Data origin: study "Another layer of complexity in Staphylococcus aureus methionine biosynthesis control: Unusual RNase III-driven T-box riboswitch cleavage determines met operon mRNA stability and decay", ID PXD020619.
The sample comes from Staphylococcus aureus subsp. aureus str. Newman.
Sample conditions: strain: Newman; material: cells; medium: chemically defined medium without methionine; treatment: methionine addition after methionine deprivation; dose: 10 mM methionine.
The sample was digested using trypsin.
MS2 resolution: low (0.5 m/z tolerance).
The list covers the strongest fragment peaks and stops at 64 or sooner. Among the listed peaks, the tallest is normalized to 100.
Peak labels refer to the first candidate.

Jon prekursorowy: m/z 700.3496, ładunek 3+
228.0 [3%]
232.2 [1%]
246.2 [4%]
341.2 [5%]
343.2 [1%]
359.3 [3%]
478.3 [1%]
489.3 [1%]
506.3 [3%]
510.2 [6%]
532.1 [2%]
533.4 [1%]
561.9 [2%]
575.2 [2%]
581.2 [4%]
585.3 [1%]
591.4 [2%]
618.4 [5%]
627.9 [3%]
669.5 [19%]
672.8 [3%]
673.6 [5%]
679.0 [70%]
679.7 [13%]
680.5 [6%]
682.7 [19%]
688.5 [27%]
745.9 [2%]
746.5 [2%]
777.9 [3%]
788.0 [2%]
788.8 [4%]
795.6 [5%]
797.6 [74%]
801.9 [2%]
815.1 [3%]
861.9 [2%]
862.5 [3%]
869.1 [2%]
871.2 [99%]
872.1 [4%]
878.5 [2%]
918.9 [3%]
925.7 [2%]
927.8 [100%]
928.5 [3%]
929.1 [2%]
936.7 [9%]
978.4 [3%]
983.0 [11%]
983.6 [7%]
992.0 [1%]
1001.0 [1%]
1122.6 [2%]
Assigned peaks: b2 246.2; b3 359.3; b4 506.3; y4 510.2; y14+++ 532.1; y15+++ 581.2; y11++ 618.4; b11-H2O++ 627.9; y12-H2O++ 682.7; b13++ 745.9; b14++ 795.6; y14++ 797.6; y15++ 871.2; y16++ 927.8; y8 928.5; y17++ 978.4; y10 1122.6
Sequence: [Carbamidomethyl]-STIFPNFIGHTFAVYDGR
Est. probability: 0.85
Modified residues: carbamidomethylation on the N-terminus
Chemical formula: C98H139N25O27
Share of listed intensity explained: 60%
Protein: Small ribosomal subunit protein uS19 (rpsS, A6QJ88)
Location: 38-55
Measured neutral mass: 2098.027 Da